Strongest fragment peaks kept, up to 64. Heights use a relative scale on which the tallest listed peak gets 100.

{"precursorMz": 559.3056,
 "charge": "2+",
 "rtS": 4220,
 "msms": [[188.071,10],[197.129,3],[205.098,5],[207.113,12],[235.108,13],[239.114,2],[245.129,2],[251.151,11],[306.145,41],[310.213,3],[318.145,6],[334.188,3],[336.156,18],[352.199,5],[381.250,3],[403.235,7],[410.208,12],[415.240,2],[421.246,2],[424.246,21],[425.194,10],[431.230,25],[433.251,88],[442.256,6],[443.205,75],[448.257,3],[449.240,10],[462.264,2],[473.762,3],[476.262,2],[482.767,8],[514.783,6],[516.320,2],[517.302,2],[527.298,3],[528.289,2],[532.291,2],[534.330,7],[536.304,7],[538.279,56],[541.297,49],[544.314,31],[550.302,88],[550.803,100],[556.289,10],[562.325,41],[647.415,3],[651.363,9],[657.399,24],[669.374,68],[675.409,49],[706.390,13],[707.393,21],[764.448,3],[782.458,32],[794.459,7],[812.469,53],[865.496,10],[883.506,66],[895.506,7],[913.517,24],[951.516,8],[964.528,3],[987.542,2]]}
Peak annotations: 205.10 (y1 +W), 306.15 (y2 +T), 443.21 (y3 +H), 556.29 (y4 +L), 669.37 (y5 +L), 782.46 (y6 +L), 883.51 (y7 +T), 442.26 (y7^2), 235.11 (b2 +AY), 336.16 (b3 +T), 449.24 (b4 +L), 562.33 (b5 +L), 675.41 (b6 +L), 812.47 (b7 +H), 913.52 (b8 +T), 425.19 (y3-H2O), 538.28 (y4-H2O), 651.36 (y5-H2O), 764.45 (y6-H2O), 865.50 (y7-H2O), 433.25 (y7-H2O^2), 514.78 (y8-H2O^2), 318.15 (b3-H2O), 431.23 (b4-H2O), 544.31 (b5-H2O), 657.40 (b6-H2O), 794.46 (b7-H2O), 895.51 (b8-H2O), 448.26 (b8-H2O^2), 207.11 (a2), 421.25 (a4), 534.33 (a5), 647.42 (a6), 550.30 (p-H2O^2), 239.11 (int(HT)), 251.15 (int(LH)), 334.19 (int(LHT-H2O)), 352.20 (int(LHT)), 550.80 (p-H2O^2 isotope)
Shortlist:
1) AYTLLLHTW (confidence 99%)
PTMs: none | Matched intensity: 84% | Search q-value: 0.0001 | Taxon: Homo sapiens | Order taken from the database: A1-Y2

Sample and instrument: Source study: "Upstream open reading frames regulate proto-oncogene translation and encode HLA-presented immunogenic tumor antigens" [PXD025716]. organism=Homo sapiens. The peptides were measured without protease digestion. MS2 fragmentation method: CID.